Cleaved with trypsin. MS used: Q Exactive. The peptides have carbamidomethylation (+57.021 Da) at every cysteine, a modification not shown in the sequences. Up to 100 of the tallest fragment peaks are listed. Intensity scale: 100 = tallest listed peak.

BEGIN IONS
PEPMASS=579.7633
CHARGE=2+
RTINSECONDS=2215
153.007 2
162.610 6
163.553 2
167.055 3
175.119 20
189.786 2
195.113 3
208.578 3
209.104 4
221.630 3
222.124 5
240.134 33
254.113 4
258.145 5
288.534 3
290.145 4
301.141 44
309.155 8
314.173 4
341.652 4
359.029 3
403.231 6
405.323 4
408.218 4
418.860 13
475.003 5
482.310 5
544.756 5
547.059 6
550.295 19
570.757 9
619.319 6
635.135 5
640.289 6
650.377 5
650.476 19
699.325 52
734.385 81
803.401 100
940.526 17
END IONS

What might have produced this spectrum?
EKS(ph)PSFLDR (almost certain)

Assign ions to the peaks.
{"803.40": "y7-H3PO4", "734.39": "y6", "240.13": "b2-H2O", "175.12": "y1", "550.30": "y4", "570.76": "p-H2O^2", "403.23": "y3", "619.32": "y5-H2O", "258.15": "b2", "290.15": "y2"}

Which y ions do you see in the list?
y1, y2, y3, y4 and y6.